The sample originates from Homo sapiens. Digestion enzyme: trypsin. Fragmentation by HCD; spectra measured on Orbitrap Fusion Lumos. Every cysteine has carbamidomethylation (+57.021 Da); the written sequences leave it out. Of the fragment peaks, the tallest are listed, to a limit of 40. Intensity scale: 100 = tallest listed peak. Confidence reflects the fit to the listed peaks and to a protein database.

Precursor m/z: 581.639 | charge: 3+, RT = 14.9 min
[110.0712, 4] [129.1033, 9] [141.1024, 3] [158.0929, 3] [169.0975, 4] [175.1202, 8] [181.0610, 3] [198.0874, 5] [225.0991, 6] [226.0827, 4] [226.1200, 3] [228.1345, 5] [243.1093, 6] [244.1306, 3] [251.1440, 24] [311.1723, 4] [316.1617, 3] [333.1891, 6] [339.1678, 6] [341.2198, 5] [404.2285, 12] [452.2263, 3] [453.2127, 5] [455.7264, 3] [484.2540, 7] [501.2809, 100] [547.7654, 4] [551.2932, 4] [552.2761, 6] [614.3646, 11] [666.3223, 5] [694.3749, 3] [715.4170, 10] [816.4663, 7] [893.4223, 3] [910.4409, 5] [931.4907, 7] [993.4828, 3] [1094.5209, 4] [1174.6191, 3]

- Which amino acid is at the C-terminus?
  It is arginine (R).

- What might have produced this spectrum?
  QNLNVDKDTTLPASAR
Match probability: 99%

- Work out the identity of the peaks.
  141.10 PA-CO internal | 158.09 y1-NH3 | 169.10 PA internal | 175.12 y1 | 225.10 b2-H2O | 226.08 b2-NH3 | 228.13 NL internal | 243.11 b2 | 244.13 DK internal | 251.14 y5 2+ | 316.16 y3-NH3 | 333.19 y3 | 339.17 b3-NH3 | 404.23 y4 | 452.23 b4-H2O | 453.21 b4-NH3 | 455.73 b8-NH3 2+ | 484.25 y5-NH3 | 501.28 y5 | 551.29 b5-H2O | 552.28 b5-NH3 | 614.36 y6 | 666.32 b6-H2O | 694.37 y13 2+ | 715.42 y7 | 816.47 y8 | 910.44 b8-NH3 | 931.49 y9 | 1174.62 y11

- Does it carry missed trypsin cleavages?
  1 altogether: after K7.

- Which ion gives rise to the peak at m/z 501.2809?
  The ion y5 gives the peak at m/z 501.2809; it corresponds to the last 5 residues (PASAR), charge 1+.

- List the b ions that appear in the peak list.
  b2.